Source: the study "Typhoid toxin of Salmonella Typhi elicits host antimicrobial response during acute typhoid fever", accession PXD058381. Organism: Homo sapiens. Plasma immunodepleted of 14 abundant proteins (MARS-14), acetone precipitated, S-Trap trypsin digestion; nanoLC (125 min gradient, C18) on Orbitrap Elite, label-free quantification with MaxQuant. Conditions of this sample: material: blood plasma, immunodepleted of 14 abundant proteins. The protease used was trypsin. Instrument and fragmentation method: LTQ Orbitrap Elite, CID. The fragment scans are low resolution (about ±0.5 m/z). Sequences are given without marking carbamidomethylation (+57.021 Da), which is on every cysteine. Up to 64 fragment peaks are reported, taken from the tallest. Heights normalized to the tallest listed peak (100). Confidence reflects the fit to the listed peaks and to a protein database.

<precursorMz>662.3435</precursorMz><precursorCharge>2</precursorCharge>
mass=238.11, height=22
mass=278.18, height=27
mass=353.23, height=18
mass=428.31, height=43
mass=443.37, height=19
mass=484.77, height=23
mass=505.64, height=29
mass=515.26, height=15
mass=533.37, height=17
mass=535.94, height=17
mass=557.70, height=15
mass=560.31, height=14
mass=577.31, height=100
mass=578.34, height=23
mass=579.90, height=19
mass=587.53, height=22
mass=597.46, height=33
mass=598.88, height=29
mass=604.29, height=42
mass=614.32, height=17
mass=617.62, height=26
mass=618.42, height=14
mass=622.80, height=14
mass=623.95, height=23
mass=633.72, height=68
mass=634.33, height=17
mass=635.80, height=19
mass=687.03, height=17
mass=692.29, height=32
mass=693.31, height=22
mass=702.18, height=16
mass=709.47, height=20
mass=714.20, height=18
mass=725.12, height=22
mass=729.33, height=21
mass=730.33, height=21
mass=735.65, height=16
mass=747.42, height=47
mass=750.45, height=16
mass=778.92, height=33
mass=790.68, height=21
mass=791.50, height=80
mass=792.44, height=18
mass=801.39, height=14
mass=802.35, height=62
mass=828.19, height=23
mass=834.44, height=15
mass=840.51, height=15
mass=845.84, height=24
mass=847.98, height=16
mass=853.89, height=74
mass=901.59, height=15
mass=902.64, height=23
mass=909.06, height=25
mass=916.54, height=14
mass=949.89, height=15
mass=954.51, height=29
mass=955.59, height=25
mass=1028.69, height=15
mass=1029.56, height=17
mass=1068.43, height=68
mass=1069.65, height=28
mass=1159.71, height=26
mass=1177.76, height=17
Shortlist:
1. [Formyl]-VKNYVDWIMK, 85%
2. anything else, 15%
Modifications: formylation on the N-terminus
Elemental formula: C62H94N14O16S
Precursor mass error: +2.4 ppm
Share of listed intensity explained: 36%
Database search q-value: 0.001
Protein: Complement C1s subcomponent (C1S, P09871)
Location: 668-677
Taxon: Homo sapiens
Residues whose order the peaks leave open: W7-I8, M9-K10
Peaks accounted for:
b2-H2O	238.11
y2	278.18
b3-NH3	353.23
b4-H2O	515.26
b4	533.37
y4-NH3	560.31
y4	577.31
y4 isotope	578.34
y9++	598.88
b5-H2O	614.32
y5	692.29
b6-H2O	729.33
b6-NH3	730.33
b6	747.42
y6	791.50
y6 isotope	792.44
y7	954.51
b8-NH3	1029.56
y8	1068.43